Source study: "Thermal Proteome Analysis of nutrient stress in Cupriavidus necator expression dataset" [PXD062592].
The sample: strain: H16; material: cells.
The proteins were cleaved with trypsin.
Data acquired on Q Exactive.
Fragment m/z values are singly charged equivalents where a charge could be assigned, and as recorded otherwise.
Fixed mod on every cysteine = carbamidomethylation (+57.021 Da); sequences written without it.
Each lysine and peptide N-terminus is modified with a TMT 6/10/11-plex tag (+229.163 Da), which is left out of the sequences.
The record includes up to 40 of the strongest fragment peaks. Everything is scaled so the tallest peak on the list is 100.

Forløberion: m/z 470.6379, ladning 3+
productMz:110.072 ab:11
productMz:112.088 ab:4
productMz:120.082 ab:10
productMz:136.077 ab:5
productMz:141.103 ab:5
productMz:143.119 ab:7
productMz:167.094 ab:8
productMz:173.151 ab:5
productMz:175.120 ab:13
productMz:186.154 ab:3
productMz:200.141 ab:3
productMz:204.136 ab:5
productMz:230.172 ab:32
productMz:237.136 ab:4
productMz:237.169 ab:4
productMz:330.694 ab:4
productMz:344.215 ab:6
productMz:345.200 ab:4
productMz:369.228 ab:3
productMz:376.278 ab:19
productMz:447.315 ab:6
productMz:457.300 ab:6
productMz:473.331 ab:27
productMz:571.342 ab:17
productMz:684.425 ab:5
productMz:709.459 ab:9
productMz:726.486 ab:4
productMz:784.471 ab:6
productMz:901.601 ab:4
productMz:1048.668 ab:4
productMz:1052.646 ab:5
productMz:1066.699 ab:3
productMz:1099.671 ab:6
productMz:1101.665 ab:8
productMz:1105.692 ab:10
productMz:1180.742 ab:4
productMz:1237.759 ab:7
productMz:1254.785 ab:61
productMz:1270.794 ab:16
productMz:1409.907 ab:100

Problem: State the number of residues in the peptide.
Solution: Number of residues: 8.

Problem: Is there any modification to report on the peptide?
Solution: No modifications to list.

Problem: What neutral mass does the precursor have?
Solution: M = (m/z − 1.00728) × 3 = 1408.892 Da.

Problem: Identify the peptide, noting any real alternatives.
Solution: {"NLNLPRPK": "secure, 99%"}

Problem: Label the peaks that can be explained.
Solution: imm. R-17 (112.088), intact tag (230.172), y2^2 (237.169), b1 (344.215), y1 (376.278), b2 (457.300), y2 (473.331), b3 (571.342), b4 (684.425), y4-17 (709.459), y4 (726.486), y7 (1066.699), p (1409.907)

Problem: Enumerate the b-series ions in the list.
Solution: b1, b2, b3 and b4.

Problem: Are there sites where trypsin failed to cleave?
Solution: The peptide contains none.